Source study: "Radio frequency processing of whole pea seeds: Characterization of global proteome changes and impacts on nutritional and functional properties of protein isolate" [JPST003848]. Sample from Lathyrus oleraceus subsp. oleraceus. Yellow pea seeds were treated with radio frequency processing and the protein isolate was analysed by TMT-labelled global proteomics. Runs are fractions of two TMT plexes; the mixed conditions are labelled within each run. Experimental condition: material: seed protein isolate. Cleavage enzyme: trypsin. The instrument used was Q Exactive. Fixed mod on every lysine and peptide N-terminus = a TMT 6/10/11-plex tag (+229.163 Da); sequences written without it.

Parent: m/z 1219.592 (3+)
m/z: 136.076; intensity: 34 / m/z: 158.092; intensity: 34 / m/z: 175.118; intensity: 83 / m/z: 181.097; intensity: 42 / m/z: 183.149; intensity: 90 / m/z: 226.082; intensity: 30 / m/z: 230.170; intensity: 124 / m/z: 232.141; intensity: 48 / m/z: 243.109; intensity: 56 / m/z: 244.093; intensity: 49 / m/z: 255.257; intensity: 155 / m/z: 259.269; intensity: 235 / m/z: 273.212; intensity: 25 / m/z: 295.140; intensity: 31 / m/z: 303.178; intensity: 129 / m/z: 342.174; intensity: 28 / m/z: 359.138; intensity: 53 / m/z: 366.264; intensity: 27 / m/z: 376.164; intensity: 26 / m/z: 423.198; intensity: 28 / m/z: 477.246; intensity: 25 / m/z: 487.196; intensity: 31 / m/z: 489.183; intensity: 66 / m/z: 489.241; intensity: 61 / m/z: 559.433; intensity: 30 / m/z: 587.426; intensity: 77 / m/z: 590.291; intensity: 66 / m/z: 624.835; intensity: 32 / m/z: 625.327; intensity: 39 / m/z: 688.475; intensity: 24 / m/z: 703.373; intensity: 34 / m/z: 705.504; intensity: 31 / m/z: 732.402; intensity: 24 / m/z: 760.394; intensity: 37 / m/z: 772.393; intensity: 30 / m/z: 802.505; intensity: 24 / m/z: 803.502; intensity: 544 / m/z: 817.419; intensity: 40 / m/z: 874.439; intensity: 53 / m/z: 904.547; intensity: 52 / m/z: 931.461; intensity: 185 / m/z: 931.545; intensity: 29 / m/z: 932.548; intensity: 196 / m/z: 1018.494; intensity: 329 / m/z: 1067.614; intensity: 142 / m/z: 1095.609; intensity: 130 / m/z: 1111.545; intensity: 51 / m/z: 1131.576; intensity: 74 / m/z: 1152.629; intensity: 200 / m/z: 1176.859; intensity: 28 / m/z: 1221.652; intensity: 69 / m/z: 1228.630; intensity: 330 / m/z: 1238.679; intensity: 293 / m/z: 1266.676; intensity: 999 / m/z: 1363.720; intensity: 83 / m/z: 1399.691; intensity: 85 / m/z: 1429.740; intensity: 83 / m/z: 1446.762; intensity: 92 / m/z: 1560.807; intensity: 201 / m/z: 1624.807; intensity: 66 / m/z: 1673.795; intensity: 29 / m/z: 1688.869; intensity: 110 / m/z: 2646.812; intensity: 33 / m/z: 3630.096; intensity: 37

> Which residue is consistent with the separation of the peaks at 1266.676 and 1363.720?
Between the peaks lies a gap of 97.044, matching proline (P), for which the residue mass is 97.053.

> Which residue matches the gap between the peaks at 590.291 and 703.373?
Between the peaks lies a gap of 113.082, matching leucine or isoleucine (L/I), for which the residue mass is 113.084.

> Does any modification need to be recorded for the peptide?
Modified: yes (oxidation on M9).

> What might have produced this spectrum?
KTDEYGNPM[+15.9949]NQVDQYGNPISGGGGLTGEAGR
Chance of being right: 99%
Other contenders: none

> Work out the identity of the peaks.
- y1, 175.118
- y2, 232.141
- y3, 303.178
- y5, 489.241
- y6, 590.291
- y7, 703.373
- y8, 760.394
- y9, 817.419
- y10, 874.439
- y11, 931.461
- y12, 1018.494
- y13, 1131.576
- y14, 1228.630
- y16, 1399.691
- b1, 587.426
- b2, 688.475
- b3, 803.502
- b4, 932.548
- b5, 1095.609
- b6, 1152.629
- b7, 1266.676
- b8, 1363.720
- b10, 1624.807
- y1-NH3, 158.092
- y18-NH3, 1673.795
- b7-H2O^2, 624.835
- b7-NH3^2, 625.327
- b9-CH4SO, 1446.762
- b10-CH4SO, 1560.807
- b11-CH4SO, 1688.869
- a1, 559.433
- a4, 904.547
- a5, 1067.614
- a7, 1238.679
- int. NQ, 243.109
- int. DQ, 244.093
- int. NPM[+15.9949], 359.138
- int. PM[+15.9949]NQ, 487.196
- imm Y, 136.076
- tag ion, 230.170

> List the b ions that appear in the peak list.
b1, b2, b3, b4, b5, b6, b7, b8 and b10.

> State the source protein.
Dehydrin DHN2 (DHN2, P28640, Pisum sativum), residues 14 to 44.

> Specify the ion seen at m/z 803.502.
Assignment for m/z 803.502: b3, i.e. the first 3 residues (KTD), charge 1+.

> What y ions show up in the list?
y1, y2, y3, y5, y6, y7, y8, y9, y10, y11, y12, y13, y14 and y16.